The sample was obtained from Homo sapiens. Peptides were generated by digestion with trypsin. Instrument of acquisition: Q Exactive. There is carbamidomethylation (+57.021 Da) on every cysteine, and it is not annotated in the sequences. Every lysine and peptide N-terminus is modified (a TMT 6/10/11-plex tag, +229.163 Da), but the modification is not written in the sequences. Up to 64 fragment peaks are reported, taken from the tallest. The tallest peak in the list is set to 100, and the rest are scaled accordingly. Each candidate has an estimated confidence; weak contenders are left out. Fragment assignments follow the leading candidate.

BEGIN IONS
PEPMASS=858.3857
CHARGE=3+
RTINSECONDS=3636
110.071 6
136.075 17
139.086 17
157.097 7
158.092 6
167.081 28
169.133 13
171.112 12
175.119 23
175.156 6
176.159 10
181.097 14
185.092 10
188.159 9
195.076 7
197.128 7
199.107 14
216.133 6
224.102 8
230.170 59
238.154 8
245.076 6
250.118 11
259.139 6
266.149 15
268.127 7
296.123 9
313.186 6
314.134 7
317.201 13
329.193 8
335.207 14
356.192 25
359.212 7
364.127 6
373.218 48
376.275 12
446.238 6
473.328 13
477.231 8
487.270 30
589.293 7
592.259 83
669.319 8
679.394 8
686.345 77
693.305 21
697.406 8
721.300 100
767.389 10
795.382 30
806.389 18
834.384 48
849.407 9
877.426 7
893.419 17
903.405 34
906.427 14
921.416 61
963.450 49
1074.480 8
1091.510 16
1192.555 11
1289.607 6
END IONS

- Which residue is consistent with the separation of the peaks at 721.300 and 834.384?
  Peak-to-peak difference 113.084; matches leucine or isoleucine (L/I), residue mass 113.084.

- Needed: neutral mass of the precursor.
  2572.135 Da. Working: subtract the proton mass 1.00728 from the m/z, then multiply by 3.

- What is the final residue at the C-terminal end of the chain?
  R, arginine.

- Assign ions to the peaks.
  175.12 [y(1) +R] | 373.22 [y(3) +PT] | 589.29 [y(5) +SE] | 686.35 [y(6) +P] | 849.41 [y(7) +Y] | 906.43 [y(8) +G] | 963.45 [y(9) +G] | 1091.51 [y(10) +Q] | 1192.56 [y(11) +T] | 1289.61 [y(12) +P] | 317.20 [b(1) +S] | 477.23 [b(2) +C] | 592.26 [b(3) +D] | 721.30 [b(4) +E] | 834.38 [b(5) +L] | 921.42 [b(6) +S] | 158.09 [y(1)-NH3] | 259.14 [y(2)-NH3] | 356.19 [y(3)-NH3] | 669.32 [y(6)-NH3] | 1074.48 [y(10)-NH3] | 903.41 [b(6)-H2O] | 693.31 [a(4)] | 806.39 [a(5)] | 893.42 [a(6)] | 157.10 [int(SP-CO)] | 167.08 [int(SP-H2O)] | 169.13 [int(PV-CO)] | 171.11 [int(PT-CO)] | 181.10 [int(PT-H2O)] | 185.09 [int(SP)] | 197.13 [int(PV)] | 199.11 [int(PT)] | 245.08 [int(DE)] | 296.12 [int(PSE-H2O)] | 314.13 [int(PSE)] | 364.13 [int(PVS(ph))] | 136.08 [immonium Y] | 230.17 [intact tag]

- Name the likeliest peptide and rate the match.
  SCDELSPVS(ph)PTQGGYPSEPTR
ID confidence: very strong, 98%

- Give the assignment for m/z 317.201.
  At m/z 317.201: b(1), corresponding to the first residue (S), charge 1+.

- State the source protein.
  Protein TANC2 (TANC2, Q9HCD6), residues 1819 to 1839.

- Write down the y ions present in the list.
  y1, y3, y5, y6, y7, y8, y9, y10, y11 and y12.

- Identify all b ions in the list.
  b1, b2, b3, b4, b5 and b6.